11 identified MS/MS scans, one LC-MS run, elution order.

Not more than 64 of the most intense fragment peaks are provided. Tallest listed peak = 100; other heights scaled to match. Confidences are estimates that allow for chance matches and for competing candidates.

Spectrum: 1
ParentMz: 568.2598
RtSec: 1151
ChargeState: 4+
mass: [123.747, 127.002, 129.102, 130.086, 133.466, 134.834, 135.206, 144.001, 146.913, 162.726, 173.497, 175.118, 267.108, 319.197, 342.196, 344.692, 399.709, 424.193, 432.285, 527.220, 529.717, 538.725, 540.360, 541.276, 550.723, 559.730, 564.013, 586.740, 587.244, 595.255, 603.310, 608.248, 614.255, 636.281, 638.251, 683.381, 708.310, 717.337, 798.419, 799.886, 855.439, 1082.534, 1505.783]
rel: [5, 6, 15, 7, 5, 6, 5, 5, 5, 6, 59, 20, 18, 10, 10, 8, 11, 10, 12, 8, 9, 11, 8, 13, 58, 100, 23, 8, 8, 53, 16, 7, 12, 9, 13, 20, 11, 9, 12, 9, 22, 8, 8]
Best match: HEENQQATHNPEGN[+0.9840]GGHLATK
How sure: 0.90
Modified residues: deamidation on N14
Elemental formula: C92H140N32O36
Matched intensity: 43%
Ions assigned: 319.20 [y3], 432.29 [y4], 683.38 [y7], 342.20 [y7++], 798.42 [y8], 399.71 [y8++], 855.44 [y9], 541.28 [y11++], 717.34 [y14++], 267.11 [b2], 638.25 [b5], 595.26 [b10++], 708.31 [b12++], 129.10 [y1-H2O], 130.09 [y1-NH3], 529.72 [b9-NH3++], 586.74 [b10-NH3++], 564.01 [precursor-NH3++++], 424.19 [int ATHN], 587.24 [b10-NH3++ isotope]

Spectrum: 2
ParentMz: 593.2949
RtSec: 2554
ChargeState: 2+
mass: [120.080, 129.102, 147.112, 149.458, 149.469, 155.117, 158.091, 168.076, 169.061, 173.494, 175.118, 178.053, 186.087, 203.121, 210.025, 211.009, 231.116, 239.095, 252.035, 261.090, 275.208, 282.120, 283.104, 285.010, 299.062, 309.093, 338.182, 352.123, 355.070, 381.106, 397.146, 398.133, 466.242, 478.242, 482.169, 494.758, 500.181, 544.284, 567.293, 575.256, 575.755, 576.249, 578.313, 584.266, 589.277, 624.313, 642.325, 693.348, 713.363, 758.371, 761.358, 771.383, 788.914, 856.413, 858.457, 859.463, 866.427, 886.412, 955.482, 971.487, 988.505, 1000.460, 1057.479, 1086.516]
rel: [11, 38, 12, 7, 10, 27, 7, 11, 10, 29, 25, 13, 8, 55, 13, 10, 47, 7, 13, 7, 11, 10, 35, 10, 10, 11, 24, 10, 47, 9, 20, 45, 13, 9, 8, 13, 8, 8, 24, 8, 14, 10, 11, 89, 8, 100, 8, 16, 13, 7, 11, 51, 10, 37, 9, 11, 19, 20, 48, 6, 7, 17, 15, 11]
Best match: VMVYDDTSKK
How sure: 0.99
Modified residues: none
Elemental formula: C51H84N12O18S
Matched intensity: 24%
Ions assigned: 147.11 [y1], 275.21 [y2], 578.31 [y5], 693.35 [y6], 856.41 [y7], 955.48 [y8], 478.24 [y8++], 1086.52 [y9], 231.12 [b2], 129.10 [y1-H2O], 203.12 [a2]

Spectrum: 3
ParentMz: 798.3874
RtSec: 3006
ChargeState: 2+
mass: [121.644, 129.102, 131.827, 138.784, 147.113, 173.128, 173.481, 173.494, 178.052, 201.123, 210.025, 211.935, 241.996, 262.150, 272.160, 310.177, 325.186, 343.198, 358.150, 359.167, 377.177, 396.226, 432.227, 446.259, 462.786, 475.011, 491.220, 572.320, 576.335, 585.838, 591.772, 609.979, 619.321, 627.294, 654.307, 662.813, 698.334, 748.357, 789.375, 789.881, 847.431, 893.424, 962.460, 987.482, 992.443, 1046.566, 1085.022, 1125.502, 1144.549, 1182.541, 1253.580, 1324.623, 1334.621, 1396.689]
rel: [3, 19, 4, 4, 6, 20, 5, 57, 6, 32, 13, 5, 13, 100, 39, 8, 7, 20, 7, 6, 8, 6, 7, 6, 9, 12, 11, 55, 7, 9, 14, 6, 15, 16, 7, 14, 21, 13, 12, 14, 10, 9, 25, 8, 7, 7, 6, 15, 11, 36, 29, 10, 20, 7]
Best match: SLAAAGYDVEKNN[+0.9840]SR
How sure: 0.99
Modified residues: deamidation on N13
Elemental formula: C66H106N20O26
Matched intensity: 62%
Ions assigned: 262.15 [y2], 377.18 [y3], 491.22 [y4], 619.32 [y5], 748.36 [y6], 847.43 [y7], 962.46 [y8], 1125.50 [y9], 1182.54 [y10], 591.77 [y10++], 1253.58 [y11], 627.29 [y11++], 1324.62 [y12], 662.81 [y12++], 698.33 [y13++], 201.12 [b2], 272.16 [b3], 343.20 [b4], 1334.62 [b13], 359.17 [y3-H2O], 654.31 [y12-NH3++], 325.19 [b4-H2O], 396.23 [b5-H2O], 173.13 [a2], 789.38 [precursor-H2O++], 789.88 [precursor-NH3++]

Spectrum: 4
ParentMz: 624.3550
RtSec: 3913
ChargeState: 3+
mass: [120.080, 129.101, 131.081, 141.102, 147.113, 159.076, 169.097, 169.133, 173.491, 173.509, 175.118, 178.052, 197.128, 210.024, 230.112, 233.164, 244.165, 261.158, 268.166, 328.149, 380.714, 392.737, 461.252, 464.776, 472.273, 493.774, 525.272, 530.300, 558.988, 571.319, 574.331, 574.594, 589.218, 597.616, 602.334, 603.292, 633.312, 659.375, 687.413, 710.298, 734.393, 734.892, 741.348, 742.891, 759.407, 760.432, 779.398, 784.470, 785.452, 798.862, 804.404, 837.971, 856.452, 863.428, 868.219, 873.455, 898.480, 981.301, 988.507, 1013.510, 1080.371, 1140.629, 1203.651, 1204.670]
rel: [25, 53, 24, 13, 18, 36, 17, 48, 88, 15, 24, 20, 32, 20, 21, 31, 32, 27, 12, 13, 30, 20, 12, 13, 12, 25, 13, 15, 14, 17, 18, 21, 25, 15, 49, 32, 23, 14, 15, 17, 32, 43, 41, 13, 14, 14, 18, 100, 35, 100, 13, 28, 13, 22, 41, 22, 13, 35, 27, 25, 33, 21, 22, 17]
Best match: PVTEKLPANHPLLTGQR
How sure: 0.90
Modified residues: none
Elemental formula: C83H139N25O24
Matched intensity: 22%
Ions assigned: 175.12 [y1], 461.25 [y4], 574.33 [y5], 687.41 [y6], 784.47 [y7], 392.74 [y7++], 1203.65 [y11], 602.33 [y11++], 837.97 [y15++], 197.13 [b2], 169.13 [a2]

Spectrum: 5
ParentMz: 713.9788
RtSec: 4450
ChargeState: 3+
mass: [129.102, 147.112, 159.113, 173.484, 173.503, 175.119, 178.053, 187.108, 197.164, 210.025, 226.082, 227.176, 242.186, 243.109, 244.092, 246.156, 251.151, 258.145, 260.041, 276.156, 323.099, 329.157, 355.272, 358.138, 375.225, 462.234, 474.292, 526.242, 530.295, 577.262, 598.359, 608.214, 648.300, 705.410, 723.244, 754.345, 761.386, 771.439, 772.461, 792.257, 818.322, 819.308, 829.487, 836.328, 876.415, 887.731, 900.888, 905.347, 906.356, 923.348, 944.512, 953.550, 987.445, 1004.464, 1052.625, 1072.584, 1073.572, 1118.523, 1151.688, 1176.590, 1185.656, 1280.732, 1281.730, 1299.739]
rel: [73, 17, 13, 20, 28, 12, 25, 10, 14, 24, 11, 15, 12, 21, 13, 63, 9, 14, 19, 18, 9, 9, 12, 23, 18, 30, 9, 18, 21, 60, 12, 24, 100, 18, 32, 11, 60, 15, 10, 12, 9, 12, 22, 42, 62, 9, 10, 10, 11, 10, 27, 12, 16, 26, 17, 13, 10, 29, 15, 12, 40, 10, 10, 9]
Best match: GDRC[+47.9847]QDLSVNQDLADTDAR
How sure: 0.85
Modified residues: trioxidation on C4
Elemental formula: C81H134N28O38S
Matched intensity: 51%
Ions assigned: 175.12 [y1], 246.16 [y2], 462.23 [y4], 577.26 [y5], 648.30 [y6], 761.39 [y7], 876.42 [y8], 1004.46 [y9], 1118.52 [y10], 329.16 [b3], 608.21 [b5], 723.24 [b6], 836.33 [b7], 923.35 [b8], 987.45 [y9-NH3], 818.32 [b7-H2O], 819.31 [b7-NH3], 905.35 [b8-H2O], 159.11 [int SV-CO], 187.11 [int SV], 243.11 [int NQ], 244.09 [int QD], 358.14 [int NQD], 906.36 [b8-H2O isotope]

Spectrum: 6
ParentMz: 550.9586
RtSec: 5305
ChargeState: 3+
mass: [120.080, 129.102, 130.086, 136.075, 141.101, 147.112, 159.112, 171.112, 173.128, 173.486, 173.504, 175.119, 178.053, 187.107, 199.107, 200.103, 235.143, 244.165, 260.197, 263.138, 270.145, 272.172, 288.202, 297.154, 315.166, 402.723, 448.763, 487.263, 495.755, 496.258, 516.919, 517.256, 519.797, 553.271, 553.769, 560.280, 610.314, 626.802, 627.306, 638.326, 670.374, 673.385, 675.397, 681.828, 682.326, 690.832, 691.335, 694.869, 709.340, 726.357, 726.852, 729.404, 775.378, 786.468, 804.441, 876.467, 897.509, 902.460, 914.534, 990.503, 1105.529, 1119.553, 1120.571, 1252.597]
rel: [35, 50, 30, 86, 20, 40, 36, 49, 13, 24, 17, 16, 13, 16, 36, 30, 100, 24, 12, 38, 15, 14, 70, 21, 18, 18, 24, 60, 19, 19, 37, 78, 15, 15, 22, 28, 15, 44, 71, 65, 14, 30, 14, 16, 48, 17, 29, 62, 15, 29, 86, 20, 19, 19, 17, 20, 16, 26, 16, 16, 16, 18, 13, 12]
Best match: YVIGVGN[+0.9840]AFNKPQSR
How sure: 0.95
Modified residues: deamidation on N7
Elemental formula: C74H115N21O22
Matched intensity: 28%
Ions assigned: 175.12 [y1], 487.26 [y4], 729.40 [y6], 876.47 [y7], 1119.55 [y10], 560.28 [y10++], 638.33 [y12++], 694.87 [y13++], 263.14 [b2], 235.14 [a2], 120.08 [imm F], 136.08 [imm Y]

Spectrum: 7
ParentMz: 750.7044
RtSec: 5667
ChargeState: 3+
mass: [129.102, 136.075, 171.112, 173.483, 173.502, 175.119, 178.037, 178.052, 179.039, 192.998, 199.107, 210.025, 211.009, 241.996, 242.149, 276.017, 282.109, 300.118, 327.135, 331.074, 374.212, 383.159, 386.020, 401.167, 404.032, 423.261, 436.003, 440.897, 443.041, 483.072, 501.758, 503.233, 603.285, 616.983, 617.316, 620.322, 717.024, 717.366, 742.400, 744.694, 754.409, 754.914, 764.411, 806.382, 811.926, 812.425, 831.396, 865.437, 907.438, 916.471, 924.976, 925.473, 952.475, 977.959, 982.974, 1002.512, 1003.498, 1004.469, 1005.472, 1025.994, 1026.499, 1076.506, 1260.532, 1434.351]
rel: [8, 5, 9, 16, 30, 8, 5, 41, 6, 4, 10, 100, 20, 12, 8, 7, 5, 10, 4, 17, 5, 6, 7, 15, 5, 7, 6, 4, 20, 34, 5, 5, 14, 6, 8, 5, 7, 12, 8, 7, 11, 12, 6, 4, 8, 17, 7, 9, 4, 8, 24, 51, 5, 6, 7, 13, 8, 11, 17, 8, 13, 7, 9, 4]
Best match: TPSDPENGLVHVHTGIEFGSR as its M+1 isotope
How sure: 0.85
Lower-ranked matches: TPSDPEN[+0.9840]GLVHVHTGIEFGSR - 0.05
The extra dalton could be deamidation or an isotope peak.
Modified residues: none
Elemental formula: C97H149N29O33
Matched intensity: 27%
Ions assigned for the leading candidate: 175.12 [y1], 1003.50 [y9], 620.32 [y11++], 754.91 [y14++], 811.93 [y15++], 924.98 [y17++], 1025.99 [y19++], 199.11 [b2], 401.17 [b4], 916.47 [y17-NH3++], 383.16 [b4-H2O], 171.11 [a2], 744.69 [precursor-NH3+++], 812.43 [y15++ isotope], 925.47 [y17++ isotope], 1026.50 [y19++ isotope]

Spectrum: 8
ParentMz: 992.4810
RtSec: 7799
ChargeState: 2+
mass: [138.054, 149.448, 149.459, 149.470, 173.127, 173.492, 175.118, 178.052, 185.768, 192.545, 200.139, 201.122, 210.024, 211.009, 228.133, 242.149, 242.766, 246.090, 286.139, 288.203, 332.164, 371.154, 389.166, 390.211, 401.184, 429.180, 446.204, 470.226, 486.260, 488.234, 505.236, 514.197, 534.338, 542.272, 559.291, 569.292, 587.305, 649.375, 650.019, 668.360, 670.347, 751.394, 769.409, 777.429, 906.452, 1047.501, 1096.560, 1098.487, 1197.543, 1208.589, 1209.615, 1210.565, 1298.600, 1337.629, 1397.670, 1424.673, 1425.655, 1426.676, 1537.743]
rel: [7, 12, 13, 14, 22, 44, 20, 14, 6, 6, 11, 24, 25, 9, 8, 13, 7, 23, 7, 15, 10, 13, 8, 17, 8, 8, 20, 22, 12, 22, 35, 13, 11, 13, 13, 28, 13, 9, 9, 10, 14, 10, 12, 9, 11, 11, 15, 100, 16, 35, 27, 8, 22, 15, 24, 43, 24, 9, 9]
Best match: SLMNISESQSEQDFVLR as its M+1 isotope
How sure: 0.99
Modified residues: none
Elemental formula: C83H135N23O31S
Matched intensity: 29%
Ions assigned: 175.12 [y1], 288.20 [y2], 534.34 [y4], 649.38 [y5], 777.43 [y6], 906.45 [y7], 1208.59 [y10], 1337.63 [y11], 1424.67 [y12], 1537.74 [y13], 201.12 [b2], 332.16 [b3], 446.20 [b4], 559.29 [b5], 429.18 [b4-NH3], 542.27 [b5-NH3], 173.13 [a2]

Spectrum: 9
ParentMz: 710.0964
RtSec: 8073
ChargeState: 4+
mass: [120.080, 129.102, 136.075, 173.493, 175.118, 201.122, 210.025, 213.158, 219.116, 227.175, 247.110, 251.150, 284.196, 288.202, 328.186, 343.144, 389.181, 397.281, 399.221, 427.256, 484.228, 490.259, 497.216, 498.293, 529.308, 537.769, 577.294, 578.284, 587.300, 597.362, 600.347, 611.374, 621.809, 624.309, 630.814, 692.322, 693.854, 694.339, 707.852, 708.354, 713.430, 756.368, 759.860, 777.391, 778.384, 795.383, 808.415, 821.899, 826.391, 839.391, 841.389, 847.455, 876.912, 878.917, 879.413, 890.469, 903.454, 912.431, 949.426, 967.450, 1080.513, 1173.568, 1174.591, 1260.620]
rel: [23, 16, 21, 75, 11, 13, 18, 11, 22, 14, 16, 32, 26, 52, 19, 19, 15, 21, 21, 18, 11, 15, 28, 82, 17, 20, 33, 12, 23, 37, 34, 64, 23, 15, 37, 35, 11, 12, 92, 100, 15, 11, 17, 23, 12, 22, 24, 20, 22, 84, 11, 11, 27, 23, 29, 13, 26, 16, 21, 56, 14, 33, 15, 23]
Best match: HLLSEVEHEVSPGPMNIQFDSSDLR as its M+1 isotope
How sure: 0.99
Modified residues: none
Elemental formula: C122H190N34O42S
Matched intensity: 52%
Ions assigned: 175.12 [y1], 288.20 [y2], 490.26 [y4], 577.29 [y5], 692.32 [y6], 839.39 [y7], 967.45 [y8], 484.23 [y8++], 1080.51 [y9], 251.15 [b2], 808.42 [b7], 537.77 [b9++], 587.30 [b10++], 1260.62 [b11], 630.81 [b11++], 707.85 [b13++], 756.37 [b14++], 821.90 [b15++], 878.92 [b16++], 949.43 [y8-H2O], 578.28 [b10-H2O++], 621.81 [b11-H2O++], 201.12 [int LS], 227.18 [int LL], 343.14 [int PMN], 497.22 [int PGPMN], 120.08 [imm F], 708.35 [b13++ isotope], 879.41 [b16++ isotope]

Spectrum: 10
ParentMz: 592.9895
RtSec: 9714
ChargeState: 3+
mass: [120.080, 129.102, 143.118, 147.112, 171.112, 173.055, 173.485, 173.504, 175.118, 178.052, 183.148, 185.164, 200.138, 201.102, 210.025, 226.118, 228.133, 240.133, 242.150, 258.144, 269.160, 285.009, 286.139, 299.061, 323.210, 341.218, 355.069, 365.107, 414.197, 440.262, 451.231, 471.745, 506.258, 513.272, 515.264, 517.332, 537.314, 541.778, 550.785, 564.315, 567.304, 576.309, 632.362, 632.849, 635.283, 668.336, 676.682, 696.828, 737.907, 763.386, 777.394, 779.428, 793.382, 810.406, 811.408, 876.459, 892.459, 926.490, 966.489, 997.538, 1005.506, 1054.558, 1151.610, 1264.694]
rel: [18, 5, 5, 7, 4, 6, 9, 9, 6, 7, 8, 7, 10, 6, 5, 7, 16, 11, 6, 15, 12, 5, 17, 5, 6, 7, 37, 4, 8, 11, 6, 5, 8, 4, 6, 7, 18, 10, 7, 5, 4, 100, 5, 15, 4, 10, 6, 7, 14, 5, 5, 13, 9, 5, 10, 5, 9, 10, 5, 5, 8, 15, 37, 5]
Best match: N[+0.9840]GLQVLPGAFFDKLEK
How sure: 0.98
Modified residues: deamidation on N1
Elemental formula: C83H129N19O24
Matched intensity: 56%
Ions assigned: 147.11 [y1], 517.33 [y4], 632.36 [y5], 779.43 [y6], 926.49 [y7], 997.54 [y8], 1054.56 [y9], 1151.61 [y10], 576.31 [y10++], 1264.69 [y11], 632.85 [y11++], 173.06 [b2], 286.14 [b3], 414.20 [b4], 513.27 [b5], 129.10 [y1-H2O], 567.30 [y10-H2O++], 737.91 [y13-NH3++], 763.39 [b8-NH3], 258.14 [a3], 143.12 [int GL-CO], 171.11 [int GL], 200.14 [int QV-CO], 226.12 [int PGA], 228.13 [int QV], 242.15 [int LQ], 341.22 [int LQV], 635.28 [int PGAFFD], 120.08 [imm F]

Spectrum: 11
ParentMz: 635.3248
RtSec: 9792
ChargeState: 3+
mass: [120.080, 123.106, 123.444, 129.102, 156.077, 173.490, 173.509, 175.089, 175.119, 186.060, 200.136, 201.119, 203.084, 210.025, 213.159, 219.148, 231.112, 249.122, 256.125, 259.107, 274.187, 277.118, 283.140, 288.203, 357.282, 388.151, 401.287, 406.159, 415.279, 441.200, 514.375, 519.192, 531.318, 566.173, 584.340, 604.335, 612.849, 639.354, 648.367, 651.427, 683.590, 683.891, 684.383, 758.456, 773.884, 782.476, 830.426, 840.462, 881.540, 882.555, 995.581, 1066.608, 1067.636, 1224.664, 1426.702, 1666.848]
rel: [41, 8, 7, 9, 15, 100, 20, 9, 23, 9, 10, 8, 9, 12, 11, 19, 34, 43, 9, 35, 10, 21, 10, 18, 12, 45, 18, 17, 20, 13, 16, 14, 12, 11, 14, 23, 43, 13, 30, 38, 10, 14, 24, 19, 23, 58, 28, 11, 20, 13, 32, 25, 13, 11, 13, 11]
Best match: EFEMAAGTANVMHLLIR as its M+1 isotope
How sure: 0.99
Modified residues: none
Elemental formula: C83H135N23O24S2
Matched intensity: 54%
Ions assigned: 175.12 [y1], 288.20 [y2], 401.29 [y3], 514.38 [y4], 651.43 [y5], 782.48 [y6], 881.54 [y7], 995.58 [y8], 1066.61 [y9], 584.34 [y10++], 612.85 [y11++], 648.37 [y12++], 683.89 [y13++], 277.12 [b2], 406.16 [b3], 604.34 [y11-NH3++], 639.35 [y12-H2O++], 259.11 [b2-H2O], 388.15 [b3-H2O], 519.19 [b4-H2O], 249.12 [a2], 175.09 [int MA-CO], 203.08 [int MA], 120.08 [imm F]

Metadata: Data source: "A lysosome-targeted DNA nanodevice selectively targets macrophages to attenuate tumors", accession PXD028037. This one is from Mus musculus. The protease used was trypsin. Instrument = Orbitrap Fusion Lumos; fragmentation = HCD.